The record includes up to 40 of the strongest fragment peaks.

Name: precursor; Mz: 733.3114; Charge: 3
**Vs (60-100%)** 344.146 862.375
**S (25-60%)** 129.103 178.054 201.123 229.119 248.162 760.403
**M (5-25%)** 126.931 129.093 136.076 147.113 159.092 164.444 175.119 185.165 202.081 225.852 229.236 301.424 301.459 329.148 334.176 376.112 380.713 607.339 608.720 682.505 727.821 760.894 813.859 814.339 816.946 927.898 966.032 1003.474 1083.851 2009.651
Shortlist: {"VEDMPGDC[Carbamidomethyl]GYAHNDEFITK": "highly likely"}
Monoisotopic mass: 2196.9092 Da | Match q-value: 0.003 | Protein match: F-box only protein 2 (fbxo2, B0BLX4) | Residues: 30-48 | Protein's organism: Danio rerio | Order not shown by the fragments: V1-E2, P5-D7, C8-I17
Assigned peaks: {"y1-18": 129.103, "immonium Y": 136.076, "y1": 147.113, "a2": 201.123, "b2": 229.119, "y2": 248.162, "b3": 344.146, "y12(2+)": 727.821, "y15(2+)": 862.375, "y16(2+)": 927.898}

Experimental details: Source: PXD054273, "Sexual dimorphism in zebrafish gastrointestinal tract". Organism: Danio rerio. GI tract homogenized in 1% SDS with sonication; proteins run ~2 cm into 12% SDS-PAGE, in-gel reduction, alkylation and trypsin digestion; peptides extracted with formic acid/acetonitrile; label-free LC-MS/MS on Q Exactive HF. Sample conditions: material: gastrointestinal tract. Proteins were subjected to digestion with trypsin. Instrument = Q Exactive HF; fragmentation = HCD.